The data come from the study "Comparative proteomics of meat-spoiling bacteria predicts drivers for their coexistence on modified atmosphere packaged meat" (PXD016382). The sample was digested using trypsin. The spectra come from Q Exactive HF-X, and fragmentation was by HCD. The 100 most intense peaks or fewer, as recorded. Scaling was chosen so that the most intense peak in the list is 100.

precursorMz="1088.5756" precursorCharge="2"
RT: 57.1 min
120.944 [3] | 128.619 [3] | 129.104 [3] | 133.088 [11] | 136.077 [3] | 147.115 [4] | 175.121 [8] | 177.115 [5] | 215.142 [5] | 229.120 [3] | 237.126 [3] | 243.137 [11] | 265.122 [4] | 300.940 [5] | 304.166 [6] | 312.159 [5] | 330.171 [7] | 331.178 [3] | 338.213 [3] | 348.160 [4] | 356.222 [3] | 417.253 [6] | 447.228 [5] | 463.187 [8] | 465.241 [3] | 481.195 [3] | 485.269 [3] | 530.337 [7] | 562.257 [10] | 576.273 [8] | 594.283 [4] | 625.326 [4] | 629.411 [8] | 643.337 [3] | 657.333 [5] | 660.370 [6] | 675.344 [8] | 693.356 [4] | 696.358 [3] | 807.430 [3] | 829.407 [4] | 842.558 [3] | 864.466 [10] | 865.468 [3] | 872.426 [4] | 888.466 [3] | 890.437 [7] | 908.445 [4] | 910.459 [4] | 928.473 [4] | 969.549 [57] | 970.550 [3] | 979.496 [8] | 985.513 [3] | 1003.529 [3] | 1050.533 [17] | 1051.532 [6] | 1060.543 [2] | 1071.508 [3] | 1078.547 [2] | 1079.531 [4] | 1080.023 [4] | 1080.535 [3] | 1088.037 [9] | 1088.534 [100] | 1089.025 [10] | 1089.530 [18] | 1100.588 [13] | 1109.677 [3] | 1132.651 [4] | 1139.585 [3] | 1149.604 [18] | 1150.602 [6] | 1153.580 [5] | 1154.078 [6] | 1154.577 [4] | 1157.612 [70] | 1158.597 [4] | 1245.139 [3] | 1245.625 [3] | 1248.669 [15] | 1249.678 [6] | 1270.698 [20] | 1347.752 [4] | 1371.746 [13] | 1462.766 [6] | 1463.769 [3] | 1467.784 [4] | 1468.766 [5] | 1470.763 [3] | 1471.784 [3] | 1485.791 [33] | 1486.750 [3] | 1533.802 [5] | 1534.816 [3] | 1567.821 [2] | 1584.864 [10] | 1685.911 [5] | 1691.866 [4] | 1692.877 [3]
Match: ELLEGTADVVVADGFSGNAALK (confidence 99%)
Elemental formula: C95H154N24O34; Precursor mass error: +14.1 ppm; Bond coverage: 14 of 21; Stretches of unproven order: E1-L2, G5-T6, S16-L21
Labelled peaks:
mz,ion
129.104,y1-H2O
147.115,y1
215.142,a2
243.137,b2
338.213,b3-H2O
356.222,b3
485.269,b4
625.326,b6-H2O
643.337,b6
660.370,y7
696.358,b7-H2O
807.430,y8
829.407,b8
864.466,y9
865.468,y9 13C
910.459,b9-H2O
928.473,b9
979.496,y10
1050.533,y11
1051.532,y11 13C
1149.604,y12
1150.602,y12 13C
1248.669,y13
1249.678,y13 13C
1347.752,y14
1462.766,y15
1463.769,y15 13C
1533.802,y16
1534.816,y16 13C
1691.866,y18
1692.877,y18 13C
Probably co-isolated: IDTYTVNTIGMPQDVLIER, 2+, precursor 1089.58. Ions: y1 175.121, b2 229.120, y2 304.166, b3 330.171, y3 417.253, y4 530.337, b5 594.283, b6 693.356, b8 908.445, y8 969.549, b10 1078.547, y9 1100.588, y10 1157.612, y11 1270.698, y12 1371.746, y13 1485.791, y14 1584.864, y15 1685.911